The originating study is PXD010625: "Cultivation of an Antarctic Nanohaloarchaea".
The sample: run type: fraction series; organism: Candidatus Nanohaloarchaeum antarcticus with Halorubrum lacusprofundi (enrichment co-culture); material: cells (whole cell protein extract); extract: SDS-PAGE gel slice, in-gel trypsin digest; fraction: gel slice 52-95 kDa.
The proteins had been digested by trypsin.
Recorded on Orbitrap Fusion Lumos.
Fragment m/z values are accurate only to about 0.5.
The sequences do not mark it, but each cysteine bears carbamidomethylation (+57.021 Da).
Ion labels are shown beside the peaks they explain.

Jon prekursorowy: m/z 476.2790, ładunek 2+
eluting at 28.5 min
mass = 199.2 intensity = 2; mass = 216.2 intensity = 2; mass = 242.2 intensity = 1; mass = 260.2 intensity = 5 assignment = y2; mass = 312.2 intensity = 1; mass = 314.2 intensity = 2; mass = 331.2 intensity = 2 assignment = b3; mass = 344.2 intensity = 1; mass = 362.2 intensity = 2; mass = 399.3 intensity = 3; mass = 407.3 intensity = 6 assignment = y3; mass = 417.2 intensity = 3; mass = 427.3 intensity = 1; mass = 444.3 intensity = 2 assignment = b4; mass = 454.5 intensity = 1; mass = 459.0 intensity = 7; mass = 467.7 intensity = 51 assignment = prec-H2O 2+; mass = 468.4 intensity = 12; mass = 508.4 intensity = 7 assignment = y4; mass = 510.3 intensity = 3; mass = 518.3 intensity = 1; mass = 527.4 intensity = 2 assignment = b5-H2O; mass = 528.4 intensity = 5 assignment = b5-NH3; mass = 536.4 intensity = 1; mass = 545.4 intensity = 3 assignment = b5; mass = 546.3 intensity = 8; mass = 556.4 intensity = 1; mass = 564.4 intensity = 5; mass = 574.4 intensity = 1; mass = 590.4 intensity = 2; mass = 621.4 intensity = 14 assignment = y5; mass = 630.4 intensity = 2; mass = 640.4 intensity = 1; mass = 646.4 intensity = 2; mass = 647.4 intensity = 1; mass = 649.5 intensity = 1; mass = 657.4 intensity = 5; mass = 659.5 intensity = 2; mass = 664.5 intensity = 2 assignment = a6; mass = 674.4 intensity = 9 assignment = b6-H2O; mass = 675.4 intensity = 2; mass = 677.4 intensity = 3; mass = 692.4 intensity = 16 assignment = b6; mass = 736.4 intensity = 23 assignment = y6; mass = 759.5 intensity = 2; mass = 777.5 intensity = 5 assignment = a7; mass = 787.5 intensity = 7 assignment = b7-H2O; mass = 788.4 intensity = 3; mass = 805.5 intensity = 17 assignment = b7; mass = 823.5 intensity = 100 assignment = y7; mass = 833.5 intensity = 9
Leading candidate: KSDLTFLK (prob. 99%)
Calculated mass: 950.5437 Da
Mass error: -0.2 ppm
Matched intensity: 75%
Bonds covered: 7 of 7
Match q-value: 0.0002